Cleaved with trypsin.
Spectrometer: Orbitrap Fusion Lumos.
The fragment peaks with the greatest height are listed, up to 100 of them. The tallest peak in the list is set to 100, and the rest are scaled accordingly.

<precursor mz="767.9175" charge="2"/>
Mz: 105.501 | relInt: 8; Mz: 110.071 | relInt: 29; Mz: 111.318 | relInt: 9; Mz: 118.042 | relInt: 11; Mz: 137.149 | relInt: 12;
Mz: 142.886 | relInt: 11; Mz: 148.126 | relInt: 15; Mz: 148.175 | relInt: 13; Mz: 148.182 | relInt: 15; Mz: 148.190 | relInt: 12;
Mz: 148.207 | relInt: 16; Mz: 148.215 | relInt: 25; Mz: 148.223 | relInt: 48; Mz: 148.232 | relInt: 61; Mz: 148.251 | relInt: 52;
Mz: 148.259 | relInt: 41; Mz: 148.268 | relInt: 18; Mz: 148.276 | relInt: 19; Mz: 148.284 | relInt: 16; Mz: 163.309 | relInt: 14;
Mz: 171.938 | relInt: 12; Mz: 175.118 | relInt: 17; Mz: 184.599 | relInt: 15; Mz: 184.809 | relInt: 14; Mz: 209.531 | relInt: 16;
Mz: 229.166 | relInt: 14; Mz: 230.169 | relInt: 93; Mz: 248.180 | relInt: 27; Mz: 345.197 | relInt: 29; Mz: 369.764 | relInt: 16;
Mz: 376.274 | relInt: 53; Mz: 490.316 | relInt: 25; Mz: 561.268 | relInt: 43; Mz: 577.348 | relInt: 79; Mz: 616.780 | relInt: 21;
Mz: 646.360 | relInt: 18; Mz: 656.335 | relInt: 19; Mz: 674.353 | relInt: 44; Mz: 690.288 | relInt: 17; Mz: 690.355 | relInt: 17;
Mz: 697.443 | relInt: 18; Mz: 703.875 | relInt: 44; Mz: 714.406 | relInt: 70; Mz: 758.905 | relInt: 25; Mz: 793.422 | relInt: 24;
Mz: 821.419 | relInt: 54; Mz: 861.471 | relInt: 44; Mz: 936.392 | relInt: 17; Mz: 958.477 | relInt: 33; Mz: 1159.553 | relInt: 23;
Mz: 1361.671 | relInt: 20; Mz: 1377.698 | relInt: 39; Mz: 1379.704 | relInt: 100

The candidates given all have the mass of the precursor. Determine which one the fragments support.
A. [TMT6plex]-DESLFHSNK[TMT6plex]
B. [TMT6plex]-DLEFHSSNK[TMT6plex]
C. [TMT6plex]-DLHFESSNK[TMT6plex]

A
The b and y ion matches total 11 for A, 6 for B and 7 for C.

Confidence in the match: 99%
Ions assigned: {"110.071": "H immonium", "230.169": "intact tag", "345.197": "b1", "376.274": "y1", "490.316": "y2", "561.268": "b3", "577.348": "y3", "646.360": "a4", "656.335": "b4-H2O", "674.353": "b4", "714.406": "y4", "758.905": "p-H2O++", "793.422": "a5", "821.419": "b5", "861.471": "y5", "958.477": "b6", "1159.553": "b8"}